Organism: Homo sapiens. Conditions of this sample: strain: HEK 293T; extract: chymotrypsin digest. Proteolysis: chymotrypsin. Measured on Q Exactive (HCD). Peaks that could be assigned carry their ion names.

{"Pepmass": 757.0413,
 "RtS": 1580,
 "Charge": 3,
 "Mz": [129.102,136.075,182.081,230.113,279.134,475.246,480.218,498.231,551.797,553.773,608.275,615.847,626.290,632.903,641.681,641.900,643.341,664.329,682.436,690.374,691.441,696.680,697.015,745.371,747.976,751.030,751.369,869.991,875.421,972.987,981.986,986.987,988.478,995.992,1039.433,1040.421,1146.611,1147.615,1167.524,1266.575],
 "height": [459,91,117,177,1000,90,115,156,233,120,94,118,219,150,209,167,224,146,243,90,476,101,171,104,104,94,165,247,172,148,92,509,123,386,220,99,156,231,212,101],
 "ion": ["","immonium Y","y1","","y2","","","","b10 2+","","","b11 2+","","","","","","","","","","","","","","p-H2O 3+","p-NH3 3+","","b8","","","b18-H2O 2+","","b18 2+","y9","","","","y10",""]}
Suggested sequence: IC(+57.02)RVTGGMKVKADRDESSPY (good)
PTMs: carbamidomethylation on C2 | Chemical formula: C94H157N29O32S2 | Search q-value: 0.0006 | Protein: Small ribosomal subunit protein uS11 (RPS14, P62263) | Location: 53-72 | Organism: Homo sapiens | Precursor neutral mass: 2268.102 Da | Termini: one end was not made by the enzyme | Residues whose order the peaks leave open: I1-M8, K9-V10, A12-S18